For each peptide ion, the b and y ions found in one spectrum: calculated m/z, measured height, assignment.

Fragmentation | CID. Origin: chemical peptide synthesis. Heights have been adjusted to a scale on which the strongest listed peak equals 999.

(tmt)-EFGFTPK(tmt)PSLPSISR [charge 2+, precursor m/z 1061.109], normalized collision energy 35
359.213,120 <b1>
462.267,20 <y4>
506.281,110 <b2>
559.320,270 <y5>
563.303,160 <b3>
633.368,50 <b7++>
655.903,160 <y10++>
672.404,60 <y6>
681.895,20 <b8++>
706.427,120 <y11++>
710.371,360 <b4>
725.411,50 <b9++>
759.436,80 <y7>
779.961,20 <y12++>
781.953,100 <b10++>
808.472,80 <y13++>
811.419,410 <b5>
830.479,40 <b11++>
856.489,689 <y8>
873.995,100 <b12++>
882.006,589 <y14++>
908.472,30 <b6>
930.537,120 <b13++>
974.053,230 <b14++>
1213.747,50 <y9>
1265.729,490 <b7>
1310.799,999 <y10>
1362.782,30 <b8>
1411.847,300 <y11>
1449.814,50 <b9>
1558.915,90 <y12>
1562.898,260 <b10>
1615.937,210 <y13>
1746.983,50 <b12>
1763.005,210 <y14>
1860.067,30 <b13>
1947.099,100 <b14>

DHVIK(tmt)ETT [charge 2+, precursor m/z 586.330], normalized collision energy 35
221.113,10 <y2>
253.093,320 <b2>
350.156,10 <y3>
352.162,420 <b3>
354.210,30 <y4++>
410.753,20 <y5++>
411.755,270 <b5++>
460.287,40 <y6++>
465.246,160 <b4>
476.277,509 <b6++>
526.801,999 <b7++>
528.816,190 <y7++>
707.414,310 <y4>
820.498,430 <y5>
822.503,70 <b5>
919.566,230 <y6>
951.546,10 <b6>
1052.594,10 <b7>

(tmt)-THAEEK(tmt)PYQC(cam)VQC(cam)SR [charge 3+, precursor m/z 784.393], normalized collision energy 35
262.151,20 <y2>
331.218,120 <b1>
334.682,20 <b4++>
405.173,30 <y6++>
422.182,60 <y3>
468.277,90 <b2>
469.203,40 <y7++>
539.314,130 <b3>
550.240,90 <y4>
577.832,999 <b6++>
599.261,40 <y9++>
626.359,70 <b7++>
649.309,100 <y5>
668.357,320 <b4>
707.890,150 <b8++>
771.919,220 <b9++>
777.890,250 <y10++>
797.399,240 <b5>
809.339,150 <y6>
842.411,490 <y11++>
851.935,110 <b10++>
901.469,170 <b11++>
906.932,240 <y12++>
937.398,110 <y7>
942.451,360 <y13++>
965.498,260 <b12++>
1010.980,649 <y14++>
1045.514,30 <b13++>
1089.030,360 <b14++>
1100.461,290 <y8>
1154.657,60 <b6>
1197.514,559 <y9>
1251.710,10 <b7>
1414.773,10 <b8>
1554.772,20 <y10>

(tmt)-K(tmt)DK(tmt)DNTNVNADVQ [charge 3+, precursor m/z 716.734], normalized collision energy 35
351.731,91 <b2++>
587.428,545 <b1>
587.874,272 <b4++>
644.895,136 <b5++>
645.320,91 <y6>
695.419,227 <b6++>
702.455,91 <b2>
752.440,91 <b7++>
801.975,182 <b8++>
858.996,136 <b9++>
894.515,91 <b10++>
952.028,999 <b11++>
1001.562,500 <b12++>

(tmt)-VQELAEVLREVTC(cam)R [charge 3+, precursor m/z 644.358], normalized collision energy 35
329.239,130 <b1>
335.150,20 <y2>
436.197,120 <y3>
457.297,120 <b2>
467.250,40 <y7++>
516.785,999 <y8++>
535.266,240 <y4>
581.306,40 <y9++>
586.340,460 <b3>
616.824,70 <y10++>
634.382,180 <b9++>
664.308,250 <y5>
673.366,609 <y11++>
698.904,170 <b10++>
699.424,440 <b4>
737.888,110 <y12++>
748.438,320 <b11++>
770.461,200 <b5>
798.962,310 <b12++>
801.917,529 <y13++>
820.409,20 <y6>
878.977,420 <b13++>
899.504,659 <b6>
998.572,170 <b7>
1111.656,30 <b8>

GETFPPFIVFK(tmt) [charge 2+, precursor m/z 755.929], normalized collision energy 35
376.276,90 <y1>
435.187,10 <b4>
490.313,20 <y6++>
523.344,80 <y2>
532.240,10 <b5>
538.839,999 <y7++>
612.373,90 <y8++>
622.413,180 <y3>
629.293,10 <b6>
662.897,10 <y9++>
735.497,50 <y4>
776.361,20 <b7>
882.565,10 <y5>
889.445,60 <b8>
979.618,60 <y6>
988.514,30 <b9>
1076.671,200 <y7>
1135.582,20 <b10>

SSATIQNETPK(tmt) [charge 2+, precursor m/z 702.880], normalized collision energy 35
246.108,10 <b3>
347.156,40 <b4>
376.276,110 <y1>
460.240,70 <b5>
473.328,999 <y2>
529.806,40 <y7++>
574.376,420 <y3>
580.330,50 <y8++>
588.299,100 <b6>
615.848,90 <y9++>
659.364,200 <y10++>
817.462,280 <y5>
831.384,100 <b8>
932.432,230 <b9>
945.520,280 <y6>
1029.485,20 <b10>
1058.604,40 <y7>
1159.652,20 <y8>
1230.689,30 <y9>

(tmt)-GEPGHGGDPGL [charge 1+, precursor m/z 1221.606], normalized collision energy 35
416.234,40 <b2>
570.308,10 <b4>
707.367,50 <b5>
764.389,30 <b6>
806.379,100 <y9>
821.410,20 <b7>
935.422,20 <y10>
936.437,999 <b8>
1090.511,20 <b10>

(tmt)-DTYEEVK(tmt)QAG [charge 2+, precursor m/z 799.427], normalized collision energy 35
345.197,234 <b1>
446.245,106 <b2>
576.809,21 <y8++>
609.308,117 <b3>
627.332,74 <y9++>
632.393,361 <y4>
662.363,701 <b7++>
726.393,914 <b8++>
731.461,340 <y5>
738.351,340 <b4>
761.911,999 <b9++>
860.504,266 <y6>
867.393,457 <b5>
966.462,298 <b6>
989.547,202 <y7>
1152.610,202 <y8>
1253.657,298 <y9>
1323.720,32 <b7>